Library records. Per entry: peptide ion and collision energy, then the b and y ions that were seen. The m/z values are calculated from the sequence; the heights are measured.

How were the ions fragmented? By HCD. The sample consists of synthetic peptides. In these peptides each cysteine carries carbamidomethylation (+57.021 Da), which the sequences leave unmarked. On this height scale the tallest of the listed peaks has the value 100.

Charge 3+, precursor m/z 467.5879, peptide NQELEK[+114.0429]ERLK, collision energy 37
(147.113 44) y1|(208.653 6) y3++|(243.109 28) b2|
(260.197 15) y2|(273.174 7) y4++|(372.151 5) b3|
(394.243 31) y5++|(416.298 55) y3|(458.764 30) y6++|
(515.306 69) y7++|(545.341 100) y4|(579.828 19) y8++|
(643.857 7) y9++|(787.478 77) y5|(916.521 73) y6|
(1029.605 19) y7

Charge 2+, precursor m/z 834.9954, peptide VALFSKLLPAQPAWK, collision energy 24
(284.197 13) b3|(333.192 13) y2|(501.282 40) y4|
(646.392 13) b6|(693.401 13) y12++|(749.943 13) y13++|
(759.476 33) b7|(797.430 100) y7|(872.560 67) b8|
(910.515 33) y8|(1023.599 33) y9|(1151.693 7) y10|
(1168.709 20) b11|(1238.726 13) y11|(1336.799 7) b13

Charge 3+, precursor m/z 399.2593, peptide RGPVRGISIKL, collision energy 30
(132.102 29) y1|(214.130 2) b2|(260.197 12) y2|
(283.680 5) b5++|(312.190 2) b6++|(368.732 5) b7++|
(410.251 3) b4|(412.248 88) b8++|(468.791 63) b9++|
(532.838 100) b10++|(823.490 2) b8

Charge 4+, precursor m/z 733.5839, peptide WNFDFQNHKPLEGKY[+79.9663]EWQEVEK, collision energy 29
(147.113 28) y1|(276.155 20) y2|(301.130 33) b2|
(375.224 15) y3|(504.266 10) y4|(632.325 18) y5|
(688.300 44) y10++|(741.347 10) y17+++|(790.370 45) y18+++|
(828.713 44) y19+++|(857.890 91) y13++|(877.735 100) y20+++|
(915.750 68) y21+++|(921.937 24) y14++|(929.074 15) b21+++|
(947.447 14) y7|(990.467 22) y15++|(1047.488 17) y16++|
(1190.477 13) y8

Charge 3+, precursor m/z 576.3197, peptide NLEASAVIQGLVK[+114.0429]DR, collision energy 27
(175.119 7) y1|(228.134 52) b2|(290.146 10) y2|
(316.180 4) y4++|(357.177 23) b3|(372.722 3) y5++|
(401.233 7) y6++|(428.214 7) b4|(465.262 11) y7++|
(515.246 2) b5|(521.804 18) y8++|(532.284 33) y3|
(586.283 8) b6|(606.857 8) y10++|(631.352 44) y4|
(650.373 17) y11++|(685.352 21) b7|(685.891 27) y12++|
(744.436 15) y5|(750.412 44) y13++|(798.436 4) b8|
(801.458 100) y6|(806.954 4) y14++|(929.516 59) y7|
(983.516 5) b10|(1042.600 43) y8|(1141.669 8) y9|
(1212.706 2) y10

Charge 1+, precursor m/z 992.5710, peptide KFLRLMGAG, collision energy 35
(276.171 15) b2|(335.138 25) y4|(389.255 20) b3|
(448.222 16) y5|(545.356 100) b4|(604.324 20) y6|
(658.440 17) b5|(717.408 18) y7|(789.480 17) b6|
(846.502 10) b7|(864.476 17) y8|(917.539 27) b8

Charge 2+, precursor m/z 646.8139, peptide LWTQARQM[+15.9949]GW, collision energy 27
(205.097 64) y1|(262.119 70) y2|(378.711 10) b6++|
(409.154 50) y3|(442.741 9) b7++|(516.258 32) b8++|
(537.213 13) y4|(544.769 11) b9++|(756.415 56) b6|
(884.474 100) b7|(1031.509 69) b8|(1088.531 67) b9

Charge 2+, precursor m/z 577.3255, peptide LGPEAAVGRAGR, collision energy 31
(171.113 6) b2|(175.119 20) y1|(232.140 4) y2|
(268.166 3) b3|(303.178 12) y3|(308.188 2) y6++|
(343.706 2) y7++|(379.225 56) y8++|(397.208 7) b4|
(443.746 2) y9++|(459.279 4) y4|(468.245 9) b5|
(492.273 97) y10++|(516.300 15) y5|(520.783 100) y11++|
(539.282 9) b6|(615.369 12) y6|(638.351 5) b7|
(686.406 25) y7|(757.443 12) y8|(851.473 6) b9|
(886.485 4) y9|(922.510 2) b10|(979.532 13) b11|
(983.538 2) y10|(1040.560 3) y11

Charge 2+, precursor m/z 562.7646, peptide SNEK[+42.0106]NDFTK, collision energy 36
(147.113 51) y1|(202.082 86) b2|(248.160 66) y2|
(331.125 16) b3|(395.229 61) y3|(397.706 2) y6++|
(501.230 17) b4|(510.256 43) y4|(519.249 11) y8++|
(624.299 100) y5|(794.404 79) y6|(923.447 60) y7|
(1037.490 2) y8